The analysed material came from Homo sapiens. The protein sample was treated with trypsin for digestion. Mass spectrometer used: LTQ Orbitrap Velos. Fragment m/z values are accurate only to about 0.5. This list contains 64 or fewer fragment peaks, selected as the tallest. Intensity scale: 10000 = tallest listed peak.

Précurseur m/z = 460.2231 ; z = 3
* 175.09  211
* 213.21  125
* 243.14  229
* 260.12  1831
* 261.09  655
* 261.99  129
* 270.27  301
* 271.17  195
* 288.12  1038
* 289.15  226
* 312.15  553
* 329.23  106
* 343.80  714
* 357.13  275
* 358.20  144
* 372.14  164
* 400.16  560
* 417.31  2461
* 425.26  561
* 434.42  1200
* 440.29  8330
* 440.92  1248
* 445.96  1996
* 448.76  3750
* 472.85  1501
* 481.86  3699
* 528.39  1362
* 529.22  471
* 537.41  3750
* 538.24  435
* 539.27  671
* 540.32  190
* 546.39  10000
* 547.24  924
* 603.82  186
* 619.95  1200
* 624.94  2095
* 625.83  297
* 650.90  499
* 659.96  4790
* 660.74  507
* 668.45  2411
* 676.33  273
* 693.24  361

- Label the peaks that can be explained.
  {"546.39": "y8++", "537.41": "y8-H2O++", "481.86": "y7++", "417.31": "y6++ or b3", "260.12": "a2", "472.85": "y7-H2O++", "619.95": "y9++", "288.12": "b2", "343.80": "y5++", "539.27": "y4", "425.26": "y3", "400.16": "b3-NH3", "312.15": "y2", "693.24": "b5", "175.09": "y1", "540.32": "y4 M+1"}

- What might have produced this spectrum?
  {"(+26)-NFEEFFNLHR": "high"}

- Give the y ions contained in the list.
  y1, y2, y3, y4, y5, y7, y8 and y9.

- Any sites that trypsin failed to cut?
  None were missed.

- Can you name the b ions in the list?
  b2 and b5.